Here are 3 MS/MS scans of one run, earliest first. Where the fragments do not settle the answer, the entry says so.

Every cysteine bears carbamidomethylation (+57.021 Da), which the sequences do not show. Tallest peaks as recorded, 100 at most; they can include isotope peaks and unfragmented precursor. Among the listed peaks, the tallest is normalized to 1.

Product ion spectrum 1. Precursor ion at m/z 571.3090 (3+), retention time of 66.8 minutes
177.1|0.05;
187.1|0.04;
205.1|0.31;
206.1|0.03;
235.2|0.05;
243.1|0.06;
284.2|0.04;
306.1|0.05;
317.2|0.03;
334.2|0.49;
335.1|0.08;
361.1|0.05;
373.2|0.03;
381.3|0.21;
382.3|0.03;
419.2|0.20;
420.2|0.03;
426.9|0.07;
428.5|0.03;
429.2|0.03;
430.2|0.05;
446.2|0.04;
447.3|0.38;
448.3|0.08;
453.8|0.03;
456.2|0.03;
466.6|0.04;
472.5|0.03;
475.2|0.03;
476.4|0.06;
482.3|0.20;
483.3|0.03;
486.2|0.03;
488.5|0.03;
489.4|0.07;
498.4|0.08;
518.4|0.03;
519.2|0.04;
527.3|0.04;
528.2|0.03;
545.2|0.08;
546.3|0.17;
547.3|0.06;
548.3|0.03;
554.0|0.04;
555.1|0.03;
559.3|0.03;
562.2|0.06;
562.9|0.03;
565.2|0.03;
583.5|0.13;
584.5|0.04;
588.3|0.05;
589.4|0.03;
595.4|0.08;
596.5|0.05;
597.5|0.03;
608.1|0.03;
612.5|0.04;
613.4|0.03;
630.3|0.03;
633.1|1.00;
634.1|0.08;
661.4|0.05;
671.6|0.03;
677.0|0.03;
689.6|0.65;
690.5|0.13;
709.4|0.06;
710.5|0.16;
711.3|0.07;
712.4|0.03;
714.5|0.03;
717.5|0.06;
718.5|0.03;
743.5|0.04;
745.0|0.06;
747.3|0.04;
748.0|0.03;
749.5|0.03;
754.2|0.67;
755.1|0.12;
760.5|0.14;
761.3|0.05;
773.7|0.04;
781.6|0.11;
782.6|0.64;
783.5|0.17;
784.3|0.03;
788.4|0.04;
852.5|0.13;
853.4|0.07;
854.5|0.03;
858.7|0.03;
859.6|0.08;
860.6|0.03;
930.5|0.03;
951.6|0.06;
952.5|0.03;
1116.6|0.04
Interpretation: FGEIVDVVAADLTPHK selected as M+1 (high)
Elemental formula: C78H123N19O24
Explained intensity: 68%
Protein's organism: Cutibacterium granulosum
Order not shown by the fragments: H15-K16
Fragment assignments: y2 = 284.2; y3 = 381.3; y4 = 482.3; y5 = 595.4; y6 = 710.5; y7 = 781.6; y8 = 852.5; y9 = 951.6; y11^2 = 583.5; y12^2 = 633.1; y13^2 = 689.6; y14^2 = 754.2; y15^2 = 782.6; b2 = 205.1; b3 = 334.2; b4 = 447.3; b5 = 546.3; b6 = 661.4; b7 = 760.5; b8 = 859.6; b9 = 930.5; b11 = 1116.6; b2-H2O = 187.1; b4-H2O = 429.2; a4 = 419.2; y3 isotope = 382.3; b4 isotope = 448.3; y4 isotope = 483.3; b5 isotope = 547.3; y6 isotope = 711.3; b7 isotope = 761.3; y8 isotope = 853.4; b8 isotope = 860.6; y9 isotope = 952.5

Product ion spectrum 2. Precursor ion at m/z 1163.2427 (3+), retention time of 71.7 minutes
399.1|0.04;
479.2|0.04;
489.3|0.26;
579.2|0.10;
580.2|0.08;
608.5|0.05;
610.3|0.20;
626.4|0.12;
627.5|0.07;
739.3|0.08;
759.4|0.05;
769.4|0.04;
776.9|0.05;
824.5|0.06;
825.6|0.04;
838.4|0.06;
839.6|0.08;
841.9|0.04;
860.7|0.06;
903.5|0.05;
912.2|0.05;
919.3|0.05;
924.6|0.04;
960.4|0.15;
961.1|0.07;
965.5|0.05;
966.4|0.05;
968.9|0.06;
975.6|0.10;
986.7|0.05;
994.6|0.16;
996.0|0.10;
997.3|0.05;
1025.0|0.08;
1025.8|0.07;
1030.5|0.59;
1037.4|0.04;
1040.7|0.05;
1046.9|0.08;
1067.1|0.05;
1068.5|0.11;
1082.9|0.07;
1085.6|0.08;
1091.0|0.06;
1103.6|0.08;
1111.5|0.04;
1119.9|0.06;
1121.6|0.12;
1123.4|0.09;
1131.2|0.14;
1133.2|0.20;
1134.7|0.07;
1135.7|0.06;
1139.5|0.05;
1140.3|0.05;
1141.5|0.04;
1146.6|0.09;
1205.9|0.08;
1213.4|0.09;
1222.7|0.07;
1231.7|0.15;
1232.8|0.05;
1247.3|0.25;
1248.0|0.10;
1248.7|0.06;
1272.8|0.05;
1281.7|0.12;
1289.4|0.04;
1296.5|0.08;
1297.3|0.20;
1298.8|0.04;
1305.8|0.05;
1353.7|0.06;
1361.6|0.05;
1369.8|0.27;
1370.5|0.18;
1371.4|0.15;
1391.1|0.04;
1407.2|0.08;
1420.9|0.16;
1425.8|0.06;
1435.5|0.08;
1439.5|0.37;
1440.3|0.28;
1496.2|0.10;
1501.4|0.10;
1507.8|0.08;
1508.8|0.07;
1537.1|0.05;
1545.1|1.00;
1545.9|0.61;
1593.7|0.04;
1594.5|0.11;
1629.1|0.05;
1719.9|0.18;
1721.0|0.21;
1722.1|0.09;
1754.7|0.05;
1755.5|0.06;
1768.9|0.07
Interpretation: GVEIPNPSTVDITDDVDPDLISAEGVVIHPGCR selected as M+1 (high)
Elemental formula: C149H240N40O54S
Explained intensity: 41%
Order not shown by the fragments: G1-I4, P7-T9, V10-I12, T13-D14, D15-D17, P18-D19, S22-V27, P30-R33
Fragment assignments: y4 = 489.3; y5 = 626.4; y6 = 739.3; y12 = 1281.7; y14 = 1507.8; y16 = 1719.9; y16^2 = 860.7; y19^2 = 1025.0; y21^2 = 1133.2; y24^2 = 1296.5; y27^2 = 1439.5; y28^2 = 1496.2; y29^2 = 1545.1; y29^3 = 1030.5; b4 = 399.1; b6 = 610.3; b12 = 1222.7; b20^2 = 1046.9; b21^2 = 1103.6; b13-H2O = 1305.8; y9 or b10 = 994.6; y23^2 or b24^2 = 1247.3; y14 isotope = 1508.8; y16 isotope = 1721.0

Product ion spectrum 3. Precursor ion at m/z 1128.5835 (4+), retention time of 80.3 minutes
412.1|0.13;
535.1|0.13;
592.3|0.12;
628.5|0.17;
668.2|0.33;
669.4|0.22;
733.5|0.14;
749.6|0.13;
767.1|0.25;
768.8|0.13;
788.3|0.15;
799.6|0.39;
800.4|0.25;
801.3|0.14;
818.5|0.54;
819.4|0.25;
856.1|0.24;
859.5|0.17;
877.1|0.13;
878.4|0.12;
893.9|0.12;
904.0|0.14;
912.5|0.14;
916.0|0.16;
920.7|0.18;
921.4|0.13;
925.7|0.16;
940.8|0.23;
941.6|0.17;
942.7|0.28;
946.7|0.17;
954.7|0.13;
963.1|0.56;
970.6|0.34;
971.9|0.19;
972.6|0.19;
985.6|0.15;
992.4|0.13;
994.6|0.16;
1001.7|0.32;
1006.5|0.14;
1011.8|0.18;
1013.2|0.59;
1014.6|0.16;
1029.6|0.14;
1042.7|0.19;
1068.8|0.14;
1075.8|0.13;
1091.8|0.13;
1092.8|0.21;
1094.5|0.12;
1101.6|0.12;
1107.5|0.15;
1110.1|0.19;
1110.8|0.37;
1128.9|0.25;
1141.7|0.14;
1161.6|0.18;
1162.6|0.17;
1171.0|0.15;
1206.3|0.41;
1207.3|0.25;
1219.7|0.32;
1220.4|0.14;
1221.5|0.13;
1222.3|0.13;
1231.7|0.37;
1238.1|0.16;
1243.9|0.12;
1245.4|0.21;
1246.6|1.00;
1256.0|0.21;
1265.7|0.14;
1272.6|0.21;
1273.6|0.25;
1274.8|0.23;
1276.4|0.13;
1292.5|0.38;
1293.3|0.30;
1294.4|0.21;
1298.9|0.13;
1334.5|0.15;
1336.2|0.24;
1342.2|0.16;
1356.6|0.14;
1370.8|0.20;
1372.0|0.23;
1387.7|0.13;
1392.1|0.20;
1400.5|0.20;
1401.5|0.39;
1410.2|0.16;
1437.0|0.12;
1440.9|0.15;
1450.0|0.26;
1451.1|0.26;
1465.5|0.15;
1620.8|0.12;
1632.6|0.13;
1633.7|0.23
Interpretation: IHEPLEVPNLLDLQVESFNWLVGNEIWQSHVEEALAQGR selected as M+2 (very low); alternatively IHEPLEVPNLLDLQVESFNWLVGN[Deamidated]EIWQSHVEEALAQGR selected as M+1 (very low)
The extra dalton could be deamidation or an isotope peak.
Fragment assignments for the leading candidate: y9 = 972.6; y19^2 = 1068.8; y20^2 = 1161.6; y22^2 = 1292.5; y24^2 = 1400.5; y25^2 = 1450.0; y32^3 = 1231.7; b7 = 818.5; b9 = 1029.6; b11^2 = 628.5; b12 = 1370.8; b16^2 = 920.7; b19^2 = 1094.5; b7 isotope = 819.4

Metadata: The specimen is from Cutibacterium granulosum DSM 20700. Digest: trypsin. Precursors were fragmented using CID; instrument: Orbitrap Fusion Lumos. The fragment scans are low resolution (about ±0.5 m/z).